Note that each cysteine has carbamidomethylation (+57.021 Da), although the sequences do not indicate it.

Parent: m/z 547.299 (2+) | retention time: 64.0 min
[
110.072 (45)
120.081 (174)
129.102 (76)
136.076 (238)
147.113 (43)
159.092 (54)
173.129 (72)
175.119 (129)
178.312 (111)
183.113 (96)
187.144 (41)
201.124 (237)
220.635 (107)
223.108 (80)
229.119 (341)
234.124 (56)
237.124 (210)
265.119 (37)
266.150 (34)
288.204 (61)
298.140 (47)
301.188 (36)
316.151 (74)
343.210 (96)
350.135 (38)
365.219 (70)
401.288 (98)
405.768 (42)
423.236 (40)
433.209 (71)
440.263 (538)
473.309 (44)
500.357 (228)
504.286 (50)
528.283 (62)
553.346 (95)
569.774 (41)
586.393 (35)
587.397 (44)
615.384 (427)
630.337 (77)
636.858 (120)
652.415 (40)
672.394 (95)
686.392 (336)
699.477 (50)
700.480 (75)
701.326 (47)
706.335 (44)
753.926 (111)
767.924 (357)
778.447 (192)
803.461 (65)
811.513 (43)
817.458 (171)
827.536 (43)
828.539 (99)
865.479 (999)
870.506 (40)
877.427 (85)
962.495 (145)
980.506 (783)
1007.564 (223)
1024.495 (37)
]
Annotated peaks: y1 +R = 175.119, y2 +I = 288.204, y3 +I = 401.288, y4 +V = 500.357, y5 +D = 615.384, y6 +Y = 778.447, y7 +S = 865.479, y8 +D = 980.506, b2 +ID = 229.119, b3 +S = 316.151, y8-H2O = 962.495, b3-H2O = 298.140, a2 = 201.124, immonium Y = 136.076
Top hit: IDSYDVIIR (very strong, 99%)
Chemical formula: C49H80N12O16
Theoretical neutral mass: 1092.5815 Da
Species: Homo sapiens
Observed mass: 1092.583 Da
Stretches of unproven order: none

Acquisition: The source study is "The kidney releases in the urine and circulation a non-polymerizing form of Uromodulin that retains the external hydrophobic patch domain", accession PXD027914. The sample is from Homo sapiens. The enzyme used for digestion was trypsin. Fragmented by HCD.